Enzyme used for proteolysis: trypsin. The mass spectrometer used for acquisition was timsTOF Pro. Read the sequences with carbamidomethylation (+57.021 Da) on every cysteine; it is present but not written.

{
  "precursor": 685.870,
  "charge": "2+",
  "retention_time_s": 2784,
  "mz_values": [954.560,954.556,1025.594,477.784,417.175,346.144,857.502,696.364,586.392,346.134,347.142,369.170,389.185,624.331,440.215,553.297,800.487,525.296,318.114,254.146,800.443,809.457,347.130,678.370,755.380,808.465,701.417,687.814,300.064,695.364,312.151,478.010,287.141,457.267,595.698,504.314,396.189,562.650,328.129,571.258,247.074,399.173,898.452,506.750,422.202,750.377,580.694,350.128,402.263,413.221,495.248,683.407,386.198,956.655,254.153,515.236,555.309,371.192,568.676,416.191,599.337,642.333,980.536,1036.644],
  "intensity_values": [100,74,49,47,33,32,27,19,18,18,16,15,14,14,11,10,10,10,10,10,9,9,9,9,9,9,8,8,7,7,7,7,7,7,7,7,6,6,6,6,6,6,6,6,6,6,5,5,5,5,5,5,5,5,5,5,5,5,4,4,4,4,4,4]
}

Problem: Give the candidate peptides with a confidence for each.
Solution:
1. VDMAPGVDALAALK	very strong

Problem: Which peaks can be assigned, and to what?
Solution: y(10)+ 954.560, y(11)+ 1025.594, y(10)++ 477.784, b(4)+ 417.175, b(3)+ 346.144, y(9)+ 857.502, y(6)+ 586.392, a(4)+ 389.185, internal PGVDA 440.215, internal PGVDAL 553.297, y(8)+ 800.487, internal DMA 318.114, y(7)+ 701.417, b(3)-H2O+ 328.129, b(6)+ 571.258, internal DM 247.074, b(4)-H2O+ 399.173, y(4)+ 402.263, y(7)-H2O+ 683.407, internal DALA 371.192

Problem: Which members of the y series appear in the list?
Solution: y4, y6, y7, y8, y9, y10 and y11.

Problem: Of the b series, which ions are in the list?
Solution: b3, b4 and b6.

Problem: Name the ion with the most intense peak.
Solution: Identity of m/z 954.560: y(10)+ - the last 10 residues (PGVDALAALK), charge 1+.

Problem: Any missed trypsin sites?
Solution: No, none.